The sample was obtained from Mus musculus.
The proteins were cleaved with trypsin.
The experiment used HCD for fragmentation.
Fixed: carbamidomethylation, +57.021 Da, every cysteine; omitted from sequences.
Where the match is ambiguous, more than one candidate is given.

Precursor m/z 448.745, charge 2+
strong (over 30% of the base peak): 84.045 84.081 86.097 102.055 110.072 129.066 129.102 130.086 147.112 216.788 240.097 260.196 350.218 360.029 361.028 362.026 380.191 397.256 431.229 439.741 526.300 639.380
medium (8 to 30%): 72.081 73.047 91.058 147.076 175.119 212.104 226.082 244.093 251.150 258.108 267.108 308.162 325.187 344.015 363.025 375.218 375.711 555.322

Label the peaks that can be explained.
E-18 immonium = 84.05 | K-17 immonium = 84.08 | L/I immonium = 86.10 | a1 = 102.06 | H immonium = 110.07 | y1-18 = 129.10 | y1-17 = 130.09 | y1 = 147.11 | b2-18 = 240.10 | int(HI) = 251.15 | b2 = 258.11 | y2 = 260.20 | int(EH) = 267.11 | y6-18^2 = 375.22 | y6-17^2 = 375.71 | int(LEH) = 380.19 | y3 = 397.26 | precursor-18^2 = 439.74 | y4 = 526.30 | y5 = 639.38

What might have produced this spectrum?
#1 EQLEHIK (0.90)

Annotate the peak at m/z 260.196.
m/z 260.196: y2, the last 2 residues (IK), charge 1+.

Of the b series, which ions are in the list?
b2.